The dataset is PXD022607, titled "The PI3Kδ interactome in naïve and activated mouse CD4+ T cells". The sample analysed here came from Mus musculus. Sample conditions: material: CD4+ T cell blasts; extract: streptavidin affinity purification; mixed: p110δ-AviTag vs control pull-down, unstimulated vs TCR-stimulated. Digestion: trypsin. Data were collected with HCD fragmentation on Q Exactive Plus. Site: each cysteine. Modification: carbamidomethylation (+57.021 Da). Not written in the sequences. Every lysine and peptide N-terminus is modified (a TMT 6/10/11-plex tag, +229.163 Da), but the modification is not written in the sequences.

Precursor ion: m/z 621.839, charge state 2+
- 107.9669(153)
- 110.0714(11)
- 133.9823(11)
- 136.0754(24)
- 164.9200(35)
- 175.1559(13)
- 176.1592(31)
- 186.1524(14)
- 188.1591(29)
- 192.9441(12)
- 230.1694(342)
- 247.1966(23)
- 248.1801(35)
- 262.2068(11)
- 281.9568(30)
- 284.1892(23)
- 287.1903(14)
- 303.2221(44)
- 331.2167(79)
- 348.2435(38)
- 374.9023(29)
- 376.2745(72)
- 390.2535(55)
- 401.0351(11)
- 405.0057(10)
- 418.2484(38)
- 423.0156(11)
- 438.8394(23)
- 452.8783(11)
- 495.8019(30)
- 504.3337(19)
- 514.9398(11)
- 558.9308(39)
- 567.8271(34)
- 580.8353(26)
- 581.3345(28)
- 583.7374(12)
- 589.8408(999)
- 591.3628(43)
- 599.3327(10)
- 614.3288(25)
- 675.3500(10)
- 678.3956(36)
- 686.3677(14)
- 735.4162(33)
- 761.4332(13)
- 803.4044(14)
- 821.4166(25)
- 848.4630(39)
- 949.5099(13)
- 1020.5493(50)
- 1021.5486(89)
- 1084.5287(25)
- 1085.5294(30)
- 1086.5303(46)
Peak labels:
* 376.2745 = y1 +K
* 504.3337 = y2 +Q
* 591.3628 = y3 +S
* 678.3956 = y4 +S
* 331.2167 = b1 +T
* 418.2484 = b2 +S
* 761.4332 = y5-CH4SO
* 848.4630 = y6-CH4SO
* 675.3500 = b5-CH4SO
* 803.4044 = b6-CH4SO
* 303.2221 = a1
* 390.2535 = a2
* 589.8408 = precursor-CH4SO^2
* 230.1694 = tag ion
Candidates, best first:
  TSM(ox)SSQK: 0.90
Molecular formula: C45[13C]8H93N11[15N]2O18S
Explained intensity: 61%
Bonds covered: 6 of 6
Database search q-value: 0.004
From protein: Transforming acidic coiled-coil-containing protein 1 (Tacc1, Q6Y685)
Organism: Mus musculus
Neutral mass: 1241.663 Da